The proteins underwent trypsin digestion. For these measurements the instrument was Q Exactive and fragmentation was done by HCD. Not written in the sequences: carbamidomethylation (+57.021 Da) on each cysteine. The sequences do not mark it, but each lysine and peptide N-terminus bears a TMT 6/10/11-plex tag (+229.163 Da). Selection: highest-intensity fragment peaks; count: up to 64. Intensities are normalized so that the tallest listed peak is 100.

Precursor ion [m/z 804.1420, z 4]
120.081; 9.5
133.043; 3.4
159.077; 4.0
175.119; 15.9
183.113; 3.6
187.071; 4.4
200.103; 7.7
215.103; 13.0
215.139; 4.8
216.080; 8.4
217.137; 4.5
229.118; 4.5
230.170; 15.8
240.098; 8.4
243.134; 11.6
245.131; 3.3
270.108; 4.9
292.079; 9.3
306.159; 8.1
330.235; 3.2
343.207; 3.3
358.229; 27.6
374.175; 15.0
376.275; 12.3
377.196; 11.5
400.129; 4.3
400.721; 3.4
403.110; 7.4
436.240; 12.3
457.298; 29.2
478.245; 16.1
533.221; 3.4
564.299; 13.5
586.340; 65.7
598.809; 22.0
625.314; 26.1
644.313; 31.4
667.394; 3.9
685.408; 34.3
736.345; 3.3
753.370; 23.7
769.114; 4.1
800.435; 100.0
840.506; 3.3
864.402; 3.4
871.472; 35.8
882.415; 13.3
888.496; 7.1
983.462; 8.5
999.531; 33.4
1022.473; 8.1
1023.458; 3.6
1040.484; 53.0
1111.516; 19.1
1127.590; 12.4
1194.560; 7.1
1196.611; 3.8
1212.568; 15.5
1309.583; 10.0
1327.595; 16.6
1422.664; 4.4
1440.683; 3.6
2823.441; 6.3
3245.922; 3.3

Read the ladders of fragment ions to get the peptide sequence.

The neutral mass calculated from the precursor m/z 804.1420 and charge 4+ is 3212.539 Da.

Starting from water plus a proton (19.018), the y series reads from the C-terminus:
y1 175.119: +156.101 = R
y2 306.159: +131.040 = M
y3 377.196: +71.037 = A
y4 478.245: +101.049 = T
y5 625.314: +147.069 = F
y6 753.370: +128.056 = Q
y7 882.415: +129.045 = E
y8 983.462: +101.047 = T
y9 1040.484: +57.022 = G
y10 1111.516: +71.032 = A
y11 1212.568: +101.052 = T
y12 1327.595: +115.027 = D
y13 1440.683: +113.088 = L/I
Delta (MH+ - last y): 1772.86 = a stretch that the mass alone does not identify

Take a proton (1.007) as the start and read the b series from the N-terminus:
b1 358.229: +357.222 = Q with the terminal +229.16
b2 457.298: +99.069 = V
b3 586.340: +129.042 = E
b4 685.408: +99.068 = V
b5 800.435: +115.027 = D
b6 871.472: +71.037 = A
b7 999.531: +128.059 = Q
b8 1127.590: +128.059 = Q

From b 1127.590, y 1440.683 and the neutral mass: 646.28 = a stretch that the mass alone does not identify

That gives QVEVDAQQ[646.28 Da]LDTAGTEQFTAMR; these steps do not settle the rest. Any L could be I.

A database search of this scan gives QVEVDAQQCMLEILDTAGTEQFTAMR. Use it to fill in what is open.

- C(cam)MLEI: calculated 646.282, observed 646.28
The peptide's calculated mass is 3212.535 Da.

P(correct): 0.99
Fragment annotation: b5 (800.435) | b3 (586.340) | y9 (1040.484) | b6 (871.472) | b4 (685.408) | b7 (999.531) | b2 (457.298) | b1 (358.229) | y5 (625.314) | y6 (753.370) | y10 (1111.516) | y12 (1327.595) | y4 (478.245) | y1 (175.119) | intact tag (230.170) | y11 (1212.568) | internal MLE (374.175) | y7 (882.415) | internal VD (215.103) | b8 (1127.590) | internal LE (243.134) | y3 (377.196) | y12-H2O (1309.583) | imm(F) (120.081) | internal CM (292.079) | y8 (983.462) | y9-H2O (1022.473) | y2 (306.159) | internal AQ (200.103) | y11-H2O (1194.560) | internal LE-CO (215.139) | internal VE (229.118) | internal ML-CO (217.137) | internal DA (187.071) | y13-H2O (1422.664) | internal GT (159.077) | b4-H2O (667.394) | y13 (1440.683) | y9-NH3 (1023.458) | y7-H2O (864.402) | internal QCML (533.221) | imm(C(cam)) (133.043) | y6-NH3 (736.345) | internal ML (245.131) | a1 (330.235)